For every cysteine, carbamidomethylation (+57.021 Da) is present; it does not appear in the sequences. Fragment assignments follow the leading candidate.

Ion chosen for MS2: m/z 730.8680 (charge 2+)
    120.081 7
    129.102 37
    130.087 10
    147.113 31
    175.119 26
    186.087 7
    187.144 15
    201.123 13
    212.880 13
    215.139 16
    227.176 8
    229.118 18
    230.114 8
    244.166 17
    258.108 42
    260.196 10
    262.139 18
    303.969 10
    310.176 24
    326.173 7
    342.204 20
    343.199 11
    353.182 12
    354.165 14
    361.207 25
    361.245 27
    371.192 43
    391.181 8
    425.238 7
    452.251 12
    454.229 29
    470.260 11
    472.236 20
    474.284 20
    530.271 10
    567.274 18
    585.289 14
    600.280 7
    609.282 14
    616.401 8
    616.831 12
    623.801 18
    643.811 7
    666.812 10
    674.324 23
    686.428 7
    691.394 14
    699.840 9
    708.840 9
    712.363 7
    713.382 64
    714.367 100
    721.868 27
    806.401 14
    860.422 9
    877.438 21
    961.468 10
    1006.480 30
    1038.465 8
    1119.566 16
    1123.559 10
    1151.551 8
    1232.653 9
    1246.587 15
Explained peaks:
* 147.113 = y1
* 310.176 = y2
* 1246.587 = y10
* 623.801 = y10^2+
* 674.324 = y11^2+
* 215.139 = b2
* 1038.465 = b9
* 1151.551 = b10
* 129.102 = y1-18
* 130.087 = y1-17
* 371.192 = b7-18^2+
* 567.274 = b10-18^2+
* 187.144 = a2
* 1123.559 = a10
* 721.868 = p-18^2+
* 343.199 = int. DVK
Proposed peptides:
- LTSDDVKEQIYK, carrying a sodium ion in place of a proton (+21.982 Da) at an undetermined site	40%

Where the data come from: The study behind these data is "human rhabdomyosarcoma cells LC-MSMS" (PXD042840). Sample: Homo sapiens. Experimental condition: strain: RD cell line; EV-A71 strain H; material: cells; medium: DMEM with 2% FBS; treatment: EV-A71 infection + vehicle (PBS); dose: MOI 0.01; time: 24 h. Digestion enzyme: trypsin. Instrument used: Q Exactive HF. Fragmentation used: HCD.